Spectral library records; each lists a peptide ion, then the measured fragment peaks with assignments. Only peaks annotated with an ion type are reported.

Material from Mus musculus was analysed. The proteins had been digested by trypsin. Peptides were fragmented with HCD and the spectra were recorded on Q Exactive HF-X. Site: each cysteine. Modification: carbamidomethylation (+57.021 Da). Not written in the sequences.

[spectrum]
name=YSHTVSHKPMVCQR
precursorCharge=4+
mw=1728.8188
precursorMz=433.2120
peak_mz | intensity | Ion
----- | ----- | -----
110.072 | 36 | Imm-H
136.076 | 100 | Imm-Y
175.119 | 7 | y1
223.107 | 10 | a2
225.099 | 41 | SH internal
303.178 | 13 | y2
353.192 | 8 | SHK internal
392.445 | 6 | y13 4+
392.699 | 8 | y13 4+ iso1
395.686 | 27 | y6 2+
451.218 | 8 | y7-NH3 2+
463.208 | 42 | y3
494.253 | 8 | HKPM internal
522.929 | 6 | y13 3+
523.266 | 9 | y13 3+ iso1
562.279 | 16 | y4
571.784 | 7 | y9 2+
671.839 | 16 | y11 2+
790.369 | 48 | y6
Est. probability: 99%

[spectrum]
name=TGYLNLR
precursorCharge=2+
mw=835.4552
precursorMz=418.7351
peak_mz | intensity | Ion
----- | ----- | -----
136.076 | 100 | Imm-Y
159.076 | 14 | b2
175.119 | 57 | y1
402.248 | 20 | y3
515.330 | 41 | y4
662.352 | 12 | b6
678.394 | 25 | y5
735.415 | 29 | y6
Est. probability: 99%